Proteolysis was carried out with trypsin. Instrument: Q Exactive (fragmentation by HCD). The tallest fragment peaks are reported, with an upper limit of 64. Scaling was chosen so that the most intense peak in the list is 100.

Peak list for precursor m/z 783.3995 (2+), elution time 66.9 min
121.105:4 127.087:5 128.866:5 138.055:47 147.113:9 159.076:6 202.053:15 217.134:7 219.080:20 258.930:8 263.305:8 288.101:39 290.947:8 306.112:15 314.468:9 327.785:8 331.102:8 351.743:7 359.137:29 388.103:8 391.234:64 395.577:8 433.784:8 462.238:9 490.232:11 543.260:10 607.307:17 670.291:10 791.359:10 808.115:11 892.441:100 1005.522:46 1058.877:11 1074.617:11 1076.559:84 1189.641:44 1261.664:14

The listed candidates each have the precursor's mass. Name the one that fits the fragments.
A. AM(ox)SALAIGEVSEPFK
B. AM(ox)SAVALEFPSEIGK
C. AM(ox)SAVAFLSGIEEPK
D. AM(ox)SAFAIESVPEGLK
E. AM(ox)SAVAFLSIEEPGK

A. Matched b and y ions per candidate: 10 for A, 4 for B, 4 for C, 4 for D and 4 for E.

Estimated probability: 99%
Ions assigned: 147.113 (y1+) | 391.234 (y3+) | 607.307 (y5+) | 892.441 (y8+) | 1005.522 (y9+) | 1076.559 (y10+) | 1189.641 (y11+) | 219.080 (b2+) | 306.112 (b3+) | 490.232 (b5+) | 288.101 (b3-H2O+) | 359.137 (b4-H2O+) | 543.260 (b6-H2O+) | 462.238 (a5+) | 159.076 (int(SA))